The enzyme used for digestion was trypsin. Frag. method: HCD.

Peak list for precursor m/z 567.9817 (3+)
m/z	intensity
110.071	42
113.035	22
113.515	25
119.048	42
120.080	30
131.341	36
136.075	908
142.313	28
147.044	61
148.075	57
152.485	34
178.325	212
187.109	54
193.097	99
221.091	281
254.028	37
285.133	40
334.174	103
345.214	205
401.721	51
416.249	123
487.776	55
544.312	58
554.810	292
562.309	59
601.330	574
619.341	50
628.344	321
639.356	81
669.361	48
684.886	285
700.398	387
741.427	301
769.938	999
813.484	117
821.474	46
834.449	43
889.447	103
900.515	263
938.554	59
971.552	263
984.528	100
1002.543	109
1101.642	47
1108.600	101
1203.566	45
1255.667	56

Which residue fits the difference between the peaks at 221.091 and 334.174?
Difference 113.083, in line with leucine or isoleucine (L/I) (residue mass 113.084).

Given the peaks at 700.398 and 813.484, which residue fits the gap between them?
Gap 113.086: leucine or isoleucine (L/I), residue mass 113.084.

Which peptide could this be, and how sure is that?
YGLIFHASLVGQAPTK
Posterior probability: 0.99

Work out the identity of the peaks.
110.071 imm H; 120.080 imm F; 136.075 imm Y; 193.097 a2; 221.091 b2; 285.133 internal-FH; 334.174 b3; 345.214 y3; 416.249 y4; 544.312 y5; 554.810 y11++; 562.309 prec-NH3+++; 601.330 y6; 619.341 y12-H2O++; 628.344 y12++; 684.886 y13++; 700.398 y7; 741.427 y14++; 769.938 y15++; 813.484 y8; 900.515 y9; 971.552 y10; 984.528 b9-H2O; 1002.543 b9